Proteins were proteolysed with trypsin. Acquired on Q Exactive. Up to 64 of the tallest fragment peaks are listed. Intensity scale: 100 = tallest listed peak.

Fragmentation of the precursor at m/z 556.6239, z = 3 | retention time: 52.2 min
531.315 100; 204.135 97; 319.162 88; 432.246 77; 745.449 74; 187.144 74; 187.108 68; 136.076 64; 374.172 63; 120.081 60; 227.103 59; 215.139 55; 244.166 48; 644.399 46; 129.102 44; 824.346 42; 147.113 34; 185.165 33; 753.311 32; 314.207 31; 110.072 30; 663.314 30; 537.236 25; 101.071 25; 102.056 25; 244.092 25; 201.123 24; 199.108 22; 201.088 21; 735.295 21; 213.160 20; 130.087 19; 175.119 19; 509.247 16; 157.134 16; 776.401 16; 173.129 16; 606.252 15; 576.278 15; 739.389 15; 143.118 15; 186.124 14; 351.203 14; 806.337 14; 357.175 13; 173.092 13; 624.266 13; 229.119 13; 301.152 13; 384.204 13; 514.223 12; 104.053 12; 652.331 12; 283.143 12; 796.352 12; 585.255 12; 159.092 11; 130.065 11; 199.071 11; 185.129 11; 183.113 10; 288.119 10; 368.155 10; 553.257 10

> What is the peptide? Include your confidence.
PEFYSEAVTLVIDGK 0.99

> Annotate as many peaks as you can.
{"y(1)": 147.113, "y(2)": 204.135, "y(3)": 319.162, "y(4)": 432.246, "y(5)": 531.315, "y(6)": 644.399, "y(7)": 745.449, "b(2)": 227.103, "b(3)": 374.172, "b(4)": 537.236, "b(5)": 624.266, "b(6)": 753.311, "b(7)": 824.346, "y(1)-H2O": 129.102, "y(1)-NH3": 130.087, "y(2)-H2O": 186.124, "y(2)-NH3": 187.108, "y(3)-H2O": 301.152, "b(5)-H2O": 606.252, "b(6)-H2O": 735.295, "b(7)-H2O": 806.337, "a(2)": 199.108, "a(7)": 796.352, "internal-EA-CO": 173.092, "internal-VT-CO": 173.129, "internal-VT-H2O": 183.113, "internal-LV-CO": 185.165, "internal-TL-CO": 187.144, "internal-EA": 201.088, "internal-VT": 201.123, "internal-LV": 213.160, "internal-TL": 215.139, "internal-ID": 229.119, "internal-SEA": 288.119, "internal-VTL": 314.207, "Imm-E": 102.056, "Imm-F": 120.081, "Imm-Y": 136.076}

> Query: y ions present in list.
y1, y2, y3, y4, y5, y6 and y7.

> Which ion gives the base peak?
That peak, m/z 531.315, is y(5): the last 5 residues (VIDGK), charge 1+.

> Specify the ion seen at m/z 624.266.
Peak at m/z 624.266, assigned b(5): the first 5 residues (PEFYS), charge 1+.